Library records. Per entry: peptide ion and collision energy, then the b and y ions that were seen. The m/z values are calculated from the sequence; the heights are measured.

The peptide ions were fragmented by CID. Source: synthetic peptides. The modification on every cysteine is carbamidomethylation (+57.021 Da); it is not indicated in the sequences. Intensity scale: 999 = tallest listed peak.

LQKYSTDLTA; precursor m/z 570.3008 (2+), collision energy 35
1026.510 , 40 <y9+>
949.499 , 749 <b8+>
898.452 , 779 <y8+>
836.415 , 220 <b7+>
770.357 , 230 <y7+>
721.388 , 140 <b6+>
620.340 , 150 <b5+>
607.293 , 60 <y6+>
533.308 , 150 <b4+>
525.777 , 999 <b9++>
520.261 , 80 <y5+>
513.759 , 70 <y9++>
475.253 , 150 <b8++>
419.214 , 60 <y4+>
370.245 , 130 <b3+>
361.198 , 10 <b6++>
304.187 , 60 <y3+>
242.150 , 320 <b2+>
191.103 , 170 <y2+>

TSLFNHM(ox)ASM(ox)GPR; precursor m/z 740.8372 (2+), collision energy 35
1209.503 , 30 <b11+>
1179.503 , 60 <y10+>
1152.481 , 60 <b10+>
1032.435 , 200 <y9+>
1005.446 , 50 <b9+>
918.414 , 310 <b8+>
847.377 , 110 <b7+>
781.333 , 200 <y7+>
700.341 , 999 <b6+>
690.313 , 130 <y12++>
653.781 , 40 <b12++>
646.797 , 330 <y11++>
634.298 , 280 <y6+>
590.255 , 370 <y10++>
576.744 , 40 <b10++>
563.261 , 210 <y5+>
516.721 , 260 <y9++>
476.229 , 120 <y4+>
459.700 , 70 <y8++>
449.239 , 20 <b4+>
424.192 , 30 <b7++>
329.193 , 60 <y3+>
317.652 , 20 <y6++>
302.171 , 40 <b3+>
272.172 , 20 <y2+>

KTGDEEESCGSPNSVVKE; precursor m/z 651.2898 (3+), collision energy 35
1180.442 , 90 <b11+>
1093.410 , 30 <b10+>
1076.504 , 20 <y10+>
1036.389 , 50 <b9+>
916.473 , 170 <y9+>
912.384 , 10 <y17++>
902.905 , 500 <b17++>
876.358 , 60 <b8+>
861.860 , 10 <y16++>
859.452 , 60 <y8+>
838.857 , 999 <b16++>
789.326 , 500 <b7+>
775.836 , 50 <y14++>
772.420 , 380 <y7+>
739.789 , 80 <b14++>
696.273 , 60 <b13++>
675.367 , 20 <y6+>
660.284 , 30 <b6+>
639.251 , 210 <b12++>
590.725 , 220 <b11++>
582.272 , 170 <y11++>
561.324 , 60 <y5+>
547.209 , 40 <b10++>
538.756 , 90 <y10++>
531.241 , 20 <b5+>
518.698 , 60 <b9++>
474.292 , 60 <y4+>
458.740 , 50 <y9++>
438.683 , 30 <b8++>
430.230 , 50 <y8++>
386.714 , 160 <y7++>
375.224 , 250 <y3+>
276.155 , 460 <y2+>

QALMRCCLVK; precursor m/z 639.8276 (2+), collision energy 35
1150.589 , 71 <y9+>
1132.542 , 999 <b9+>
1079.552 , 143 <y8+>
1033.474 , 500 <b8+>
966.468 , 143 <y7+>
920.390 , 285 <b7+>
835.428 , 143 <y6+>
679.327 , 143 <y5+>
600.329 , 71 <b5+>
575.798 , 214 <y9++>
566.775 , 285 <b9++>
540.280 , 214 <y8++>
517.241 , 500 <b8++>
460.699 , 143 <b7++>
380.683 , 71 <b6++>
313.187 , 71 <b3+>
246.181 , 143 <y2+>

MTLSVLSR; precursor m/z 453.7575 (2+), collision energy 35
775.467 , 250 <y7+>
732.396 , 20 <b7+>
674.420 , 999 <y6+>
645.364 , 50 <b6+>
561.336 , 669 <y5+>
532.280 , 90 <b5+>
474.303 , 180 <y4+>
433.212 , 100 <b4+>
388.237 , 40 <y7++>
375.235 , 450 <y3+>
346.180 , 90 <b3+>
337.713 , 140 <y6++>
262.151 , 180 <y2+>
233.095 , 360 <b2+>
175.119 , 40 <y1+>

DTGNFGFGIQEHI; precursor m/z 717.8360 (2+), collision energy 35
1218.590 , 60 <y11+>
1166.511 , 20 <b11+>
1161.569 , 30 <y10+>
1047.526 , 310 <y9+>
1037.469 , 40 <b10+>
909.410 , 170 <b9+>
900.457 , 999 <y8+>
843.436 , 290 <y7+>
796.326 , 30 <b8+>
739.305 , 130 <b7+>
696.367 , 789 <y6+>
660.323 , 70 <y12++>
652.289 , 110 <b12++>
639.346 , 100 <y5+>
609.799 , 270 <y11++>
592.236 , 90 <b6+>
581.288 , 40 <y10++>
535.215 , 370 <b5+>
526.262 , 400 <y4+>
524.267 , 30 <y9++>
398.203 , 60 <y3+>
388.146 , 90 <b4+>
269.161 , 50 <y2+>
217.082 , 10 <b2+>

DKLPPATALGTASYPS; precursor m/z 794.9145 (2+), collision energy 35
1386.726 , 999 <b14+>
1345.700 , 50 <y14+>
1232.616 , 490 <y13+>
1223.663 , 140 <b13+>
1136.631 , 140 <b12+>
1135.563 , 50 <y12+>
1065.594 , 110 <b11+>
967.473 , 50 <y10+>
964.546 , 50 <b10+>
907.525 , 220 <b9+>
866.425 , 70 <y9+>
742.393 , 280 <b15++>
737.401 , 310 <y15++>
723.404 , 110 <b7+>
693.867 , 420 <b14++>
682.304 , 110 <y7+>
625.283 , 30 <y6+>
622.356 , 70 <b6+>
612.335 , 20 <b13++>
551.319 , 20 <b5+>
533.301 , 10 <b11++>
524.235 , 40 <y5+>
454.266 , 30 <b4+>
453.198 , 20 <y4+>
366.166 , 80 <y3+>
357.213 , 150 <b3+>
244.129 , 30 <b2+>

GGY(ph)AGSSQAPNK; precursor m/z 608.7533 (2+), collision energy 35
1070.394 , 40 <b11+>
956.351 , 10 <b10+>
859.298 , 879 <b9+>
788.261 , 779 <b8+>
731.368 , 220 <y7+>
660.203 , 50 <b7+>
644.336 , 280 <y6+>
580.243 , 20 <y11++>
573.170 , 80 <b6+>
557.304 , 100 <y5+>
551.732 , 70 <y10++>
486.138 , 160 <b5+>
430.217 , 50 <y9++>
429.117 , 699 <b4+>
358.208 , 999 <y3+>
322.672 , 20 <y6++>
261.156 , 30 <y2+>